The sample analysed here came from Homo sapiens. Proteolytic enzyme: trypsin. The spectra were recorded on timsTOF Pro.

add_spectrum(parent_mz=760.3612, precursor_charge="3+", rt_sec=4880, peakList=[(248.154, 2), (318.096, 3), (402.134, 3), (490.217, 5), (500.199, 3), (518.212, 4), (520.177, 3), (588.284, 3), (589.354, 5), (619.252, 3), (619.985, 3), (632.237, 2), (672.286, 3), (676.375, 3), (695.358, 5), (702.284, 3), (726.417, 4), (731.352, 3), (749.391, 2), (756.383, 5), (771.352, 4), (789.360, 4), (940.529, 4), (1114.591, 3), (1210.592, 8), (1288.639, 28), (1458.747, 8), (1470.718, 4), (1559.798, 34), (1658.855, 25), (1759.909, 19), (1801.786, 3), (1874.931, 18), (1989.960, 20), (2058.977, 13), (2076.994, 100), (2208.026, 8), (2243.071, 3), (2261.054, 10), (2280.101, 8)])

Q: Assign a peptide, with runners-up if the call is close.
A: {"AMSDDTVTAVC[+71.0371]C[+71.0371]TLHEVITK": "99%"}

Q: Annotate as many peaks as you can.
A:
m/z 520.177: b5
m/z 589.354: y5
m/z 702.284: b7-H2O
m/z 726.417: y6
m/z 1114.591: y9
m/z 1288.639: y10
m/z 1458.747: y12
m/z 1559.798: y13
m/z 1658.855: y14
m/z 1759.909: y15
m/z 1874.931: y16
m/z 1989.960: y17
m/z 2058.977: y18-H2O
m/z 2076.994: y18
m/z 2208.026: y19

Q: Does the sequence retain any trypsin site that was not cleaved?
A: Zero missed sites.

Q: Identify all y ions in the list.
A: y5, y6, y9, y10, y12, y13, y14, y15, y16, y17, y18 and y19.

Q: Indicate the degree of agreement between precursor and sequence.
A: A theoretical m/z of 760.3621 puts the error at -1.1 ppm.

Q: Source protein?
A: Catenin delta-2 (CTNND2, Q9UQB3), residues 954 to 973.